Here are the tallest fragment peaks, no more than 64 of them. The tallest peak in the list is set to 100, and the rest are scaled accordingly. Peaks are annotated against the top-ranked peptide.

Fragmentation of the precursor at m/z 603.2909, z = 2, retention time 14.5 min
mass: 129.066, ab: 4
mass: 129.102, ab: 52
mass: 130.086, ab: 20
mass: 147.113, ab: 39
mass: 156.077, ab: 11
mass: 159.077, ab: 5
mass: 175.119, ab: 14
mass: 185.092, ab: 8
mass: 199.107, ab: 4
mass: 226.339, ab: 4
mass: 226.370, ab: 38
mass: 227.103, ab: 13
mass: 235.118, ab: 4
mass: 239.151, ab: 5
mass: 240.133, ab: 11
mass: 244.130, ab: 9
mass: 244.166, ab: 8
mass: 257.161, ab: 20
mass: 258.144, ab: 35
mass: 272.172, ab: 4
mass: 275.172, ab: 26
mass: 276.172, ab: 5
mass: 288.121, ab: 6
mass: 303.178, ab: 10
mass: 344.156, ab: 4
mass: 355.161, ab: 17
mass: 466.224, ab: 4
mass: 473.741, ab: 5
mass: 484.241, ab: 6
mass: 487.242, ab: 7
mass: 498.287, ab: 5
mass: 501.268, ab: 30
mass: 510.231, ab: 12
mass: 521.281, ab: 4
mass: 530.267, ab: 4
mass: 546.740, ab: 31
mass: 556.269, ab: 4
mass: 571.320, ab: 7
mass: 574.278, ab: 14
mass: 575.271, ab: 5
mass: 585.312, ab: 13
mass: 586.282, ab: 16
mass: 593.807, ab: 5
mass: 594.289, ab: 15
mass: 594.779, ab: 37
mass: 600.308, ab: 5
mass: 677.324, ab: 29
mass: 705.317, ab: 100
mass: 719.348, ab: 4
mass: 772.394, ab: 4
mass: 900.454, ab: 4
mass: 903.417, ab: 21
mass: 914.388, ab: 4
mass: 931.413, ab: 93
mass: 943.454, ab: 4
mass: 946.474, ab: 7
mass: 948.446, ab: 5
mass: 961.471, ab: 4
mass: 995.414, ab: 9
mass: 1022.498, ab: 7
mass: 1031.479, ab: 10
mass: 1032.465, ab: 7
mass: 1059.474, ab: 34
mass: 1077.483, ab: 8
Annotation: y1 = 147.113; y2 = 275.172; y4 = 501.268; b4 = 487.242; b5 = 574.278; b6 = 705.317; b8 = 931.413; b9 = 1059.474; y1-H2O = 129.102; y1-NH3 = 130.086; y2-H2O = 257.161; y2-NH3 = 258.144; y4-NH3 = 484.241; b5-H2O = 556.269; b6-H2O++ = 344.156; b8-NH3 = 914.388; a6 = 677.324; a8 = 903.417; a9 = 1031.479; precursor-H2O++ = 594.289; precursor-NH3++ = 594.779; internal PE-CO = 199.107; internal PE = 227.103; internal PEQ = 355.161
Likeliest peptide: RGC(cam)ISMPEQK
ID confidence: secure
PTMs: carbamidomethylation on C3; Precursor error: -1.7 ppm; Taxon: Homo sapiens; Measured neutral mass: 1204.567 Da

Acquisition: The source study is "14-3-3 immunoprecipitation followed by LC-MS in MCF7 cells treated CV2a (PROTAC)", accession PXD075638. The sample material stems from Homo sapiens. Sample details: strain: MCF7; material: cells; extract: pan-14-3-3 immunoprecipitation. The protease used was trypsin. MS instrument: Orbitrap Exploris 480 | fragmentation: HCD.